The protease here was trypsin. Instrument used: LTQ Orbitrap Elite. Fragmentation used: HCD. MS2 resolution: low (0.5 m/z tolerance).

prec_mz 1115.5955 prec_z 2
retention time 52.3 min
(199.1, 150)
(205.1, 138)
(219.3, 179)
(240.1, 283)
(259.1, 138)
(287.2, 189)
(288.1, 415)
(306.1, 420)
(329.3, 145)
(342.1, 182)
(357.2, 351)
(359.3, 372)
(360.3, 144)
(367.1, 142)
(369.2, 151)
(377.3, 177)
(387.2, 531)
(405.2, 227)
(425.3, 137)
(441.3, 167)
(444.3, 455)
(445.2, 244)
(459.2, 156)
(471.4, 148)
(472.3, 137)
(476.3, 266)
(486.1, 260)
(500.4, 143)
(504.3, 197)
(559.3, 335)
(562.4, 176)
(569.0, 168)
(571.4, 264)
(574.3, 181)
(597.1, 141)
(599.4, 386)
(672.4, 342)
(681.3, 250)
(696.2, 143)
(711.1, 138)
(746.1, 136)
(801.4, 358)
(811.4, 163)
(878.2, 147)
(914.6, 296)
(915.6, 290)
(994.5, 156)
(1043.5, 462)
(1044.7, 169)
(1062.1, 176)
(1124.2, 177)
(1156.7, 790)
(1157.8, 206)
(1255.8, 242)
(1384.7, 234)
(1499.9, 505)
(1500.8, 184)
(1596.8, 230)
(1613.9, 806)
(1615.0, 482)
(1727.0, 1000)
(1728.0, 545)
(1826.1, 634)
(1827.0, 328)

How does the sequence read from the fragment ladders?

The precursor is at m/z 1115.5955, its charge is 2+, and its neutral mass is 2229.176 Da.

y series, read from the C-terminus, starting from water plus a proton (19.018):
y? 357.2: +338.2 = a gap that this step does not resolve
y? 444.3: +87.1 = S
y? 559.3: +115.0 = D
y? 672.4: +113.1 = L/I
y? 801.4: +129.0 = E
y? 914.6: +113.2 = L/I
y? 1043.5: +128.9 = E
y? 1156.7: +113.2 = L/I
y? 1255.8: +99.1 = V
y? 1384.7: +128.9 = E
y? 1499.9: +115.2 = D
y? 1613.9: +114.0 = N
y? 1727.0: +113.1 = L/I
y? 1826.1: +99.1 = V
Difference between MH+ and the last y ion: 404.1 = a gap that this step does not resolve

b fragments, read from the N-terminus, starting with one proton (1.007):
b2 205.1: +204.1 = tentatively C + T, or F + G, or G + M(+15.99), order unknown
b3 306.1: +101.0 = T
b4 405.2: +99.1 = V
b5 504.3: +99.1 = V

These singly charged ions give only part of the sequence: [gap 204.1]TVVLNDEVLELELDS[gap 338.2]. L is written for L/I.

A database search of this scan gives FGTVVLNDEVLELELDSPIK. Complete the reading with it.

FG weighs 204.090, for the gap of 204.1.
PIK weighs 338.232, for the gap of 338.2.
The peptide's calculated mass is 2229.178 Da.

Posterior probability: 99%
Peak identities:
357.2 y3+
444.3 y4+
559.3 y5+
672.4 y6+
801.4 y7+
914.6 y8+
1043.5 y9+
1156.7 y10+
1255.8 y11+
1384.7 y12+
1499.9 y13+
1613.9 y14+
1727.0 y15+
1826.1 y16+
205.1 b2+
306.1 b3+
405.2 b4+
504.3 b5+
1596.8 y14-NH3+
288.1 b3-H2O+
387.2 b4-H2O+
486.1 b5-H2O+
599.4 b6-H2O+
377.3 a4+
476.3 a5+
1044.7 y9+ 13C
1157.8 y10+ 13C
1500.8 y13+ 13C
1615.0 y14+ 13C
1728.0 y15+ 13C
1827.0 y16+ 13C